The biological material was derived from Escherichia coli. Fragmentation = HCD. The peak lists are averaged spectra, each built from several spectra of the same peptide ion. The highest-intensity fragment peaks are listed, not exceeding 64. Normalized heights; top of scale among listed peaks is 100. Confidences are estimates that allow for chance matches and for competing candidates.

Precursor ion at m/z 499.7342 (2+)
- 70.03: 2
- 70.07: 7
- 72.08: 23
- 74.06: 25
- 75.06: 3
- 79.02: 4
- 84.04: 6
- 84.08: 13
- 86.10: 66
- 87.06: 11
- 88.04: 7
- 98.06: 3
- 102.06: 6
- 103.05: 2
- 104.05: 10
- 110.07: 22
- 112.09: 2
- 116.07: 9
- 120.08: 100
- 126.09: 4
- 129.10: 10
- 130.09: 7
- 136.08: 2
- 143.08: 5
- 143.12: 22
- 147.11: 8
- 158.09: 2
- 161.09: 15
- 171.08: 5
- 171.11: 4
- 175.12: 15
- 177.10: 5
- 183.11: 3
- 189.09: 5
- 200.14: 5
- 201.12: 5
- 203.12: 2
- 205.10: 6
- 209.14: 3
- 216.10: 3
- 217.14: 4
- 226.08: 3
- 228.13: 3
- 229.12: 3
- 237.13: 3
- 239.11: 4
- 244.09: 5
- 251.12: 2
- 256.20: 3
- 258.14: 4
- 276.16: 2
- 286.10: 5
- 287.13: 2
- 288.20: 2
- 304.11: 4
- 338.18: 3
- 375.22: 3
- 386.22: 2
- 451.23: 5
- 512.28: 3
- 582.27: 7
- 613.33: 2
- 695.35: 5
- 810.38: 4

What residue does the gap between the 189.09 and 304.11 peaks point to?
Gap 115.02: aspartate (D), residue mass 115.03.

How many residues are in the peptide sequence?
The peptide has 8 residues.

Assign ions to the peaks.
mz,ion
175.12,y1+ +R
451.23,y3+ +FE
582.27,y4+ +M
695.35,y5+ +L
810.38,y6+ +D
189.09,b2+ +TS
304.11,b3+ +D
158.09,y1-NH3+
287.13,y2-NH3+
171.08,b2-H2O+
286.10,b3-H2O+
74.06,a1+
161.09,a2+
201.12,int(DL-CO)
229.12,int(DL)
84.04,immonium E-H2O
86.10,immonium L/I
88.04,immonium D
102.06,immonium E
104.05,immonium M
112.09,immonium R-NH3
120.08,immonium F

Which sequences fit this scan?
1. TSDLMFER (99%)

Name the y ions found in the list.
y1, y3, y4, y5 and y6.

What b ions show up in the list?
b2 and b3.

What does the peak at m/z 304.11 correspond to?
The ion b3+ accounts for m/z 304.11: the first 3 residues (TSD), charge 1+.